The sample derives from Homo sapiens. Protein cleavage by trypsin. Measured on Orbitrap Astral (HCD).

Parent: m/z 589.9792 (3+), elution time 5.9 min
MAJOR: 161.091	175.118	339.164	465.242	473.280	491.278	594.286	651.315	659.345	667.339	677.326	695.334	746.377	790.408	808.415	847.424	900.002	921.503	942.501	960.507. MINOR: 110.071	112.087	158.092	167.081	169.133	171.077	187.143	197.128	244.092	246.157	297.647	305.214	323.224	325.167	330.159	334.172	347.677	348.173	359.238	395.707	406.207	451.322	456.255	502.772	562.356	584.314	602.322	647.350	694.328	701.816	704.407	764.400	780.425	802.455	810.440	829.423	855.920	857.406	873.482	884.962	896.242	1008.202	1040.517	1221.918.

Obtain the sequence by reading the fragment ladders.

Precursor m/z 589.9792 at 3+ works out to 1766.916 Da neutral mass.

y series, read from the C-terminus, beginning at water plus a proton (19.018):
y1 175.118: +156.100 = R
y2 246.157: +71.039 = A
y3 359.238: +113.081 = L/I
y4 473.280: +114.042 = N
y5 602.322: +129.042 = E
y6 659.345: +57.023 = G
y7 746.377: +87.032 = S
y8 847.424: +101.047 = T
y9 960.507: +113.083 = L/I
Step from the last y ion to MH+: 807.42 = an unresolved gap

With a proton (1.007) as the starting point, the b ladder from the N-terminus reads:
b1 465.242: +464.235 = C(+57.02) with the terminal +304.21
b2 594.286: +129.044 = E
b3 695.334: +101.048 = T
b4 808.415: +113.081 = L/I
b5 921.503: +113.088 = L/I

Calculated mass 1766.916 Da; matched peptide [TMTpro]-C[Carbamidomethyl]ETILTSGENLAR. These steps cannot tell L from I.

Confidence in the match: 99%
Peak identities: 112.087 = imm(R-17), 158.092 = y1-17, 175.118 = y1, 244.092 = int. EN, 246.157 = y2, 305.214 = tag ion, 359.238 = y3, 456.255 = y4-17, 465.242 = b1, 473.280 = y4, 594.286 = b2, 602.322 = y5, 659.345 = y6, 667.339 = a3, 677.326 = b3-18, 695.334 = b3, 746.377 = y7, 780.425 = a4, 790.408 = b4-18, 808.415 = b4, 829.423 = y8-18, 847.424 = y8, 921.503 = b5, 942.501 = y9-18, 960.507 = y9